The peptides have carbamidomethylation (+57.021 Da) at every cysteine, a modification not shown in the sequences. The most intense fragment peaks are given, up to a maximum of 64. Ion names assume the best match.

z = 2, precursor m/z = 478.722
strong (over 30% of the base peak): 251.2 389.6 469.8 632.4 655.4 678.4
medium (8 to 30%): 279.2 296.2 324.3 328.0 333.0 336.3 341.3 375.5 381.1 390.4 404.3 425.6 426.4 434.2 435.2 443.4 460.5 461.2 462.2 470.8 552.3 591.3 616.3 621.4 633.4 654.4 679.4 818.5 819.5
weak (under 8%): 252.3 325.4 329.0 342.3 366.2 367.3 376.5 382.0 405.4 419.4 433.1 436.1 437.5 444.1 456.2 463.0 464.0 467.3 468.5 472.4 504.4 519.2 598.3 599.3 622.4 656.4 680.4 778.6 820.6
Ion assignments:
| m/z | ion |
|---|---|
| 341.3 | y3 |
| 504.4 | y4 |
| 591.3 | y5 |
| 296.2 | y5(2+) |
| 678.4 | y6 |
| 279.2 | b2 |
| 366.2 | b3 |
| 616.3 | b5 |
| 324.3 | y3-NH3 |
| 435.2 | b4-H2O |
| 598.3 | b5-H2O |
| 251.2 | a2 |
| 469.8 | precursor-H2O(2+) |
| 599.3 | b5-H2O 13C |
| 679.4 | y6 13C |
Match: DYSSYPPK (0.95)
Modifications: none
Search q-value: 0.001
Organism: Leishmania infantum
Precursor neutral mass: 955.429 Da
Order not fixed by the main ion series: D1-Y2, P6-K8

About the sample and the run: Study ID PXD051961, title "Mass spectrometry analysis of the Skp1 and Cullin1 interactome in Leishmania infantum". Sample origin: Leishmania infantum. Sample conditions: material: promastigote cells; genotype: parental Cas9 T7 (untagged control); treatment: anti-myc pull-down, no bait (control); extract: anti-myc immunoprecipitate, on-bead tryptic digest. Protein digestion was performed with trypsin. Acquisition: CID on LTQ Orbitrap Velos. Fragment masses are of low resolution, good to about 0.5 m/z.